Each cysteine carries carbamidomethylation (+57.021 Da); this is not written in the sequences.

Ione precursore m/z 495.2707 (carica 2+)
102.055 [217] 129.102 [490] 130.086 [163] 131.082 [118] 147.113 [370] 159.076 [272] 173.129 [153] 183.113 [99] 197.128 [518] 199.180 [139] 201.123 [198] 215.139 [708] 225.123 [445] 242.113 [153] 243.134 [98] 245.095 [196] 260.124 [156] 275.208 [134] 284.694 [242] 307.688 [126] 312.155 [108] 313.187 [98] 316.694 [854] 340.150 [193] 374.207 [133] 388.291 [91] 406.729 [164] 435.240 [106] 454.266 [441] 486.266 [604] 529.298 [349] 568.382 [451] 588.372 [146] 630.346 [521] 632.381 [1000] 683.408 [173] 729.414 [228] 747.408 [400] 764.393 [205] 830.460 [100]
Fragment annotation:
147.113: y1+ +K
275.208: y2+ +K
388.291: y3+ +I
632.381: y5+ +PM(ox)
316.694: y5++
747.408: y6+ +D
374.207: y6++
243.134: b2+ +EL
129.102: y1-H2O+
130.086: y1-NH3+
568.382: y5-CH4SO+
284.694: y5-CH4SO++
683.408: y6-CH4SO+
225.123: b2-H2O+
340.150: b3-H2O+
102.055: a1+
215.139: a2+
486.266: parent-H2O++
245.095: int PM(ox)
Peptide matches:
  ELDPM(ox)IKK	tentative, 50%
  ELDPM(ox)LKK	tentative, 50%
The sequence fits with Ile and with Leu.
Measured neutral mass: 988.527 Da

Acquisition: Digestion protease: trypsin. Measured on Orbitrap Exploris 480 (HCD).